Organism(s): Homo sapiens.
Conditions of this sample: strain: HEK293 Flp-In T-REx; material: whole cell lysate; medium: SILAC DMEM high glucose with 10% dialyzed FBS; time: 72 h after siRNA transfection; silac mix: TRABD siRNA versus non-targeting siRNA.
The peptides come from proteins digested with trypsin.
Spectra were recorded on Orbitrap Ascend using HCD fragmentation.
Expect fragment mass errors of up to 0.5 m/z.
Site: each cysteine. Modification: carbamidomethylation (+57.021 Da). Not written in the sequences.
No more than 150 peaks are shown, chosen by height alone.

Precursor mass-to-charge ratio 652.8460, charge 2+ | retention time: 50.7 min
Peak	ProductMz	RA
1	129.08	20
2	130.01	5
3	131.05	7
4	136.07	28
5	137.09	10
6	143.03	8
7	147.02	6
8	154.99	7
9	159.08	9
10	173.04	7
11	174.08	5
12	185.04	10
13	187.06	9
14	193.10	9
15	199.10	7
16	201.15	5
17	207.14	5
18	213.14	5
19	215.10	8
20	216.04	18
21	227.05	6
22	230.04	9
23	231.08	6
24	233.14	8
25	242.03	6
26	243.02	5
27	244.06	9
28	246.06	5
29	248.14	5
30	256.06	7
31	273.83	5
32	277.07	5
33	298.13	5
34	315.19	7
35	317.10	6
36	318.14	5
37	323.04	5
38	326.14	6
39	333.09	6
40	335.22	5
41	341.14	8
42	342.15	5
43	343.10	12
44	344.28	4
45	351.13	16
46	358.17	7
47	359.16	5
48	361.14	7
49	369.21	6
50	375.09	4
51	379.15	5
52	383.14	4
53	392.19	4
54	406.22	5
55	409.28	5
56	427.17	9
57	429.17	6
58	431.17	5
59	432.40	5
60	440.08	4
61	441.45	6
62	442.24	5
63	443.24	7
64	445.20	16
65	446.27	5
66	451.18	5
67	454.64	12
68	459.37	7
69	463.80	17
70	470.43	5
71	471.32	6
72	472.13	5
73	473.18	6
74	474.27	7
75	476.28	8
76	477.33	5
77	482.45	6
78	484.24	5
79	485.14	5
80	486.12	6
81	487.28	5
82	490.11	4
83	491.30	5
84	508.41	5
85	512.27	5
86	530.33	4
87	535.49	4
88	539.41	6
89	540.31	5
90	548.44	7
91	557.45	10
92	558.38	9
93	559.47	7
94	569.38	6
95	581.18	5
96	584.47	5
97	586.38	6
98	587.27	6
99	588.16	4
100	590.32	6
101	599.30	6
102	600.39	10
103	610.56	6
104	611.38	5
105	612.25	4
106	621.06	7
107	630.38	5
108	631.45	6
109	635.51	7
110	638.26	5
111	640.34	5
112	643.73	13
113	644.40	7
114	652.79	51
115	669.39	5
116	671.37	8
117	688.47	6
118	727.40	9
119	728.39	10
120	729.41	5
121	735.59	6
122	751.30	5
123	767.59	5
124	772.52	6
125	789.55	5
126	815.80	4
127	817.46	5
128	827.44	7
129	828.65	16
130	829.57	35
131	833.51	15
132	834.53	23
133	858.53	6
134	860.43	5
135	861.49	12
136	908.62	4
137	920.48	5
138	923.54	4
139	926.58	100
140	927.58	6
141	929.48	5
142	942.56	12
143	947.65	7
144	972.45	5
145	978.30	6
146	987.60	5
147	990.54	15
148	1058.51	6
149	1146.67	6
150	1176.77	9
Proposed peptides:
  SAGYPGTLIPYR(+10), probability 0.99
Mods: a heavy SILAC label on R12 | Monoisotopic mass: 1303.6800 Da | Bond coverage: 9 of 11 | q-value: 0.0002 | Protein: Dehydrogenase/reductase SDR family member 11 (DHRS11, Q6UWP2) | Location: 57-68 | Organism: Homo sapiens | Observed mass: 1303.677 Da | Order not fixed by the main ion series: S1-A2, P10-Y11
Fragment annotation:
mz,ion
131.05,a2
136.07,Imm-Y
159.08,b2
185.04,y1
216.04,b3
351.13,a4
361.14,b4-H2O
379.15,b4
427.17,y3-H2O
445.20,y3
446.27,y3 13C
463.80,y8 2+
476.28,b5
558.38,y4
600.39,y11-H2O 2+
643.73,precursor-H2O 2+
671.37,y5
772.52,y6
829.57,y7
860.43,b9
926.58,y8
927.58,y8 13C
1146.67,y10